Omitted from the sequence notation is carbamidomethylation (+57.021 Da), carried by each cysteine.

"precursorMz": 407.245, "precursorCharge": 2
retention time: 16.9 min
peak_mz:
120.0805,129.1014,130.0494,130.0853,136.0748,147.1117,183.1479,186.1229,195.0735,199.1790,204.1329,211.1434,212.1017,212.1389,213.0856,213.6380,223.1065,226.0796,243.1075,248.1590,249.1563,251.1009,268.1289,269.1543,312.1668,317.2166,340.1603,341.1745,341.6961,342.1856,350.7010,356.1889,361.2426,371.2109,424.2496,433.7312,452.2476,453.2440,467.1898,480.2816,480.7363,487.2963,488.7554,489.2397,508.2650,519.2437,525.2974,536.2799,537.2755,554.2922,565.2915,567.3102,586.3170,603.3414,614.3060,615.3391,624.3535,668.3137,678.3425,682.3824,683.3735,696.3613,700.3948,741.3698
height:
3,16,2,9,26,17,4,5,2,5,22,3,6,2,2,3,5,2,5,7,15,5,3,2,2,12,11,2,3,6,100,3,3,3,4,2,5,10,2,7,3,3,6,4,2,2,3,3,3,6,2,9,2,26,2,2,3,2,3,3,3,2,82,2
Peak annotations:
129.1014 y1-H2O
130.0853 y1-NH3
147.1117 y1
183.1479 a2
211.1434 b2
212.1017 int. PN
243.1075 int. NQ
248.1590 y2
340.1603 int. PNQ
341.6961 y6-H2O²⁺
342.1856 y6-NH3²⁺
350.7010 y6²⁺
356.1889 int. NQL
361.2426 y3
453.2440 b4
554.2922 int. PNQLT
586.3170 y5-NH3
603.3414 y5
682.3824 y6-H2O
683.3735 y6-NH3
700.3948 y6
Peptide candidates:
  IPNQLTK (prob. 98%)
PTMs: none | Molecular formula: C36H64N10O11 | Bond coverage: 5 of 6 | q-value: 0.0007 | Source protein: Protein simr-1 (simr-1, O01477) | Location: 667-673 | Observed mass: 812.475 Da

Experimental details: The sample material stems from Caenorhabditis elegans. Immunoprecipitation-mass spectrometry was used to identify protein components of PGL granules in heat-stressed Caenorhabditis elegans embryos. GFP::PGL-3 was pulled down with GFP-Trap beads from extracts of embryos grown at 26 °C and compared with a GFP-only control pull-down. Sample details: material: embryos; treatment: heat stress (26 °C); extract: GFP-Trap immunoprecipitation. Enzymatic digestion was performed using trypsin. Instrument and fragmentation method: Orbitrap Exploris 480, HCD.